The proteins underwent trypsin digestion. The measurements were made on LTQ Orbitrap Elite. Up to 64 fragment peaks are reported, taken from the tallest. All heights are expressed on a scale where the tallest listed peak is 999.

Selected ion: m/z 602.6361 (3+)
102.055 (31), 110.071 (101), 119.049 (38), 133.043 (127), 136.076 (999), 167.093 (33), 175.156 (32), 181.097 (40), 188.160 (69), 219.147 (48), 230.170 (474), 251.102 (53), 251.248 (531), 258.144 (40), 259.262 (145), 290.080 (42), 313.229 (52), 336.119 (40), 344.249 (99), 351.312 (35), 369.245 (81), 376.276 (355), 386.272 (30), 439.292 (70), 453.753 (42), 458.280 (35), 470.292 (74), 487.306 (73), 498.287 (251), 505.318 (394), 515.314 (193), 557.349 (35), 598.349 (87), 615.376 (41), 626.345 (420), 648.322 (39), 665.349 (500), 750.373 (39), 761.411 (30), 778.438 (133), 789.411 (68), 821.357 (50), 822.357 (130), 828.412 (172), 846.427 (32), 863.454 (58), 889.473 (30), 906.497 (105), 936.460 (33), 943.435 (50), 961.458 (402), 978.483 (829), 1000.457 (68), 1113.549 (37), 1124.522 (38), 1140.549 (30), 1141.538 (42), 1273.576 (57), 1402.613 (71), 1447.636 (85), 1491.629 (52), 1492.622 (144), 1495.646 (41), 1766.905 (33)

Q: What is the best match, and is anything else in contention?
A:
  [+229.1629]-REQYGDYC[+57.0215]EK[+229.1629], 99%

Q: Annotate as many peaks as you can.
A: 376.276: y1, 505.318: y2, 665.349: y3, 828.412: y4, 943.435: y5, 1000.457: y6, 386.272: b1, 515.314: b2, 863.454: b5, 978.483: b6, 1141.538: b7, 487.306: y2-H2O, 648.322: y3-NH3, 1273.576: y8-H2O, 1402.613: y9-H2O, 498.287: b2-NH3, 626.345: b3-NH3, 789.411: b4-NH3, 846.427: b5-NH3, 961.458: b6-NH3, 1124.522: b7-NH3, 615.376: a3, 1113.549: a7, 290.080: C[+57.0215]E internal, 336.119: YGD internal, 102.055: imm. E, 133.043: imm. C(cam), 136.076: imm. Y, 230.170: whole tag